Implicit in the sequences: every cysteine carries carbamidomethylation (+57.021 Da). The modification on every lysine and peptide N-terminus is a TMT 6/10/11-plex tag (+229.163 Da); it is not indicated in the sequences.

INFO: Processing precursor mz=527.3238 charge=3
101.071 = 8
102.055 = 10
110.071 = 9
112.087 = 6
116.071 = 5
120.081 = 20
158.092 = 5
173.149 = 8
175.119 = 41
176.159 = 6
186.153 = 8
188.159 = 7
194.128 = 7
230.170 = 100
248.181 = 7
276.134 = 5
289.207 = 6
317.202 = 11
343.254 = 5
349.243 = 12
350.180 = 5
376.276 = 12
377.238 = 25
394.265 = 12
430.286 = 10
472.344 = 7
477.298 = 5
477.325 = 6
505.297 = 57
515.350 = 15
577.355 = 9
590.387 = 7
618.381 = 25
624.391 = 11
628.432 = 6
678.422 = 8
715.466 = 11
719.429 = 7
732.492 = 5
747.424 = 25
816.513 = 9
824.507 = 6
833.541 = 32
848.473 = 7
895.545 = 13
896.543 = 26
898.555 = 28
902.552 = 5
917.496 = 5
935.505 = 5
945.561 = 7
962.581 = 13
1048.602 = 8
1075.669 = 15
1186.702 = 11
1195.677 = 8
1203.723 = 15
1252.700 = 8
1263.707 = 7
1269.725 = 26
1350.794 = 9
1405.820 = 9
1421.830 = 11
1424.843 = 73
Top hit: FQLETSLKR
Assignment confidence: secure, 99%
PTMs: only the fixed ones | Calculated mass: 1578.9499 Da | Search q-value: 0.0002
Fragment matches: imm Q 101.071, imm E 102.055, imm R-17 112.087, imm F 120.081, y1-17 158.092, y1 175.119, tag ion 230.170, a1 349.243, b1 377.238, a2 477.298, b2 505.297, y2-17 515.350, a3 590.387, b3 618.381, y3-17 628.432, y4-17 715.466, a4 719.429, y4 732.492, b4 747.424, y5-17 816.513, y5 833.541, b5 848.473, b6-18 917.496, b6 935.505, y6-17 945.561, y6 962.581, y7 1075.669, y8-17 1186.702, y8 1203.723

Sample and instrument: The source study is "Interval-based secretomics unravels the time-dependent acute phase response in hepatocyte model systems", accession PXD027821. The specimen is from Homo sapiens. Experimental condition: material: secretome (cell culture supernatant). The digestion used trypsin. Analysis was carried out on Q Exactive.